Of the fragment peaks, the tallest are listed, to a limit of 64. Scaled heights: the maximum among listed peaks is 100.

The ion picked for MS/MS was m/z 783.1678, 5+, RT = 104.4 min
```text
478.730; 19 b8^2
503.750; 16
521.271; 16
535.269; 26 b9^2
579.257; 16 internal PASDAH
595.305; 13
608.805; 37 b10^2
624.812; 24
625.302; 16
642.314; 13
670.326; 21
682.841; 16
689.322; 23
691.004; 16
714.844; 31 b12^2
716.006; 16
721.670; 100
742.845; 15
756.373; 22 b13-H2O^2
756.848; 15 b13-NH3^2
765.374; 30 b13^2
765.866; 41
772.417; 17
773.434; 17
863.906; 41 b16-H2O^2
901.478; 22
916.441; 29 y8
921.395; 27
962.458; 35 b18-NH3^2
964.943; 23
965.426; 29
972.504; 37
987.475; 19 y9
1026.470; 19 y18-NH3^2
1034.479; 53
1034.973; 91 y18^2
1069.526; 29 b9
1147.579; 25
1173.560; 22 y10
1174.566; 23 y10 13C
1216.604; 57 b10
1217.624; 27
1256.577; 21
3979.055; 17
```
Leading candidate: KAVEFHEDLFPDTAGSVPASDAHMWWAGDNQQVQK
Assignment confidence: good
Next best: none
Modified residues: none; Molecular formula: C174H251N47O55S; Monoisotopic mass: 3910.8009 Da; Precursor error: +0.4 ppm; Explained intensity: 46%; Cleavages seen: 9 of 34; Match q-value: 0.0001; Protein: Coronin-7 (Coro7, Q9D2V7); Residues: 348-382; Neutral mass: 3910.803 Da; Stretches of unproven order: K1-D8, P11-D12, A14-V17, P18-W25, G28-K35

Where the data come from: The biological source of the sample is Mus musculus. The peptides result from digestion with trypsin. Acquisition: HCD on Orbitrap Exploris 480.